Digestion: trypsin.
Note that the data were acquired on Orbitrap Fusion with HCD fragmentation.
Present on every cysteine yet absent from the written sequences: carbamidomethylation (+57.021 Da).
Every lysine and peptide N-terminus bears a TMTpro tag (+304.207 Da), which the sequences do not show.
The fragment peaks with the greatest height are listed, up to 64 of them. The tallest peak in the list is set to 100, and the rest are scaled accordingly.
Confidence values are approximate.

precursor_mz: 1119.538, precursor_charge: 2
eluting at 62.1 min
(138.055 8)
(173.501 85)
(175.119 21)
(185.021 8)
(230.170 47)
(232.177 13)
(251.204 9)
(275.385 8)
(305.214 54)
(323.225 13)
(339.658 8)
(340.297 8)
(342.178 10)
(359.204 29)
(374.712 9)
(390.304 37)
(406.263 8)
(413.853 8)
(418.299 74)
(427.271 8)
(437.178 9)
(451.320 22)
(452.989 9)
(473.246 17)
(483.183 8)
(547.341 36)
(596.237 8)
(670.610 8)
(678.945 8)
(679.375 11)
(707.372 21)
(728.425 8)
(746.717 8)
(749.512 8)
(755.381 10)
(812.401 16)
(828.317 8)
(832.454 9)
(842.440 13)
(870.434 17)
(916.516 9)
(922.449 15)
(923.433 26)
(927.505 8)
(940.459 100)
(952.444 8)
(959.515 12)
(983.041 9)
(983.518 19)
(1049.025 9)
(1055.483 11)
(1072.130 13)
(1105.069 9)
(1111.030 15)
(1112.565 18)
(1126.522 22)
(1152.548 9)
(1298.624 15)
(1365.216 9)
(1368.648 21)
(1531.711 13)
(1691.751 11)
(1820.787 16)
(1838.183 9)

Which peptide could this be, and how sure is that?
{"IECYLEADQGPANNPSR": 0.99}

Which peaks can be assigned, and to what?
175.119 -> y(1), 305.214 -> intact tag, 342.178 -> y(3)-NH3, 359.204 -> y(3), 390.304 -> a(1), 418.299 -> b(1), 473.246 -> y(4), 547.341 -> b(2), 679.375 -> a(3), 707.372 -> b(3), 755.381 -> y(7), 812.401 -> y(8), 842.440 -> a(4), 870.434 -> b(4), 922.449 -> y(9)-H2O, 923.433 -> y(9)-NH3, 940.459 -> y(9), 983.518 -> b(5), 1055.483 -> y(10), 1111.030 -> parent-NH3^2+, 1112.565 -> b(6), 1126.522 -> y(11), 1298.624 -> b(8), 1368.648 -> y(13), 1531.711 -> y(14), 1691.751 -> y(15), 1820.787 -> y(16)

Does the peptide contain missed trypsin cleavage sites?
Missed sites: 0.

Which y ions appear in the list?
y1, y3, y4, y7, y8, y9, y10, y11, y13, y14, y15 and y16.

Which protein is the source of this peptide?
Centrosomal protein of 41 kDa (Cep41, Q4KM37), residues 276 to 292.